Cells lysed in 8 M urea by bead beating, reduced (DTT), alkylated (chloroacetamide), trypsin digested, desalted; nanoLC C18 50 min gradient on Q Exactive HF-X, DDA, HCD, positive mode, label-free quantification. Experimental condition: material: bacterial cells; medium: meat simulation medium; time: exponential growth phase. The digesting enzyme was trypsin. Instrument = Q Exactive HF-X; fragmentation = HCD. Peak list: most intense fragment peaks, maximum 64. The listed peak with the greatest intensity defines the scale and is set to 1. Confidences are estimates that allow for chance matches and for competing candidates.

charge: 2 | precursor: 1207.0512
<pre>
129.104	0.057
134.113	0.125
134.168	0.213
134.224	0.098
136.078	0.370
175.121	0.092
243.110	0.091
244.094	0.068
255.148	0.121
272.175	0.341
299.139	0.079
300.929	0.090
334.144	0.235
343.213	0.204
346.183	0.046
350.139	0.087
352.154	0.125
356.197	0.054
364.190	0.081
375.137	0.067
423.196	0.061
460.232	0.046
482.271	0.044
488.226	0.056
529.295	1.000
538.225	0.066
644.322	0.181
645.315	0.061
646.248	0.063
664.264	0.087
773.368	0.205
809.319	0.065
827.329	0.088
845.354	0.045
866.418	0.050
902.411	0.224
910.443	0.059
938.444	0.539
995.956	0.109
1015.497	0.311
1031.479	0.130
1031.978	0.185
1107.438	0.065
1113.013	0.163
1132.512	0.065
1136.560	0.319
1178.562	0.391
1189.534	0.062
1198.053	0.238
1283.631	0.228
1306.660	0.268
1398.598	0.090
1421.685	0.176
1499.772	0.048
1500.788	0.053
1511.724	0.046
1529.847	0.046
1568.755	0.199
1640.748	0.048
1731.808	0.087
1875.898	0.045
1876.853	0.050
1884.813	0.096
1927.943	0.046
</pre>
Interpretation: STYADGSYFDKYLEEDWAPR
Assignment confidence: almost certain, 99%
Mods: none
Error: +13.8 ppm
From protein: Ribonucleoside-diphosphate reductase (nrdE, A0A9Q3XV17)
Species: Leuconostoc gasicomitatum
Order not shown by the fragments: S1-T2, G6-S7
Fragment assignments: 136.08 [Imm-Y] | 175.12 [y1] | 244.09 [internal-ADG] | 255.15 [y2-17] | 272.18 [y2] | 334.14 [b3-18] | 343.21 [y3] | 350.14 [internal-YAD] | 352.15 [b3] | 423.20 [b4] | 529.30 [y4] | 538.23 [b5] | 644.32 [y5] | 645.32 [y10-17^2] | 664.26 [b7-18] | 773.37 [y6] | 827.33 [b8-18] | 866.42 [y13^2] | 902.41 [y7] | 938.44 [y15^2] | 995.96 [y16^2] | 1015.50 [y8] | 1031.48 [y17^2] | 1031.98 [y17^2 13C] | 1107.44 [b10] | 1113.01 [y18^2] | 1178.56 [y9] | 1198.05 [precursor-18^2] | 1306.66 [y10] | 1398.60 [b12] | 1421.69 [y11] | 1568.76 [y12] | 1731.81 [y13] | 1884.81 [b16]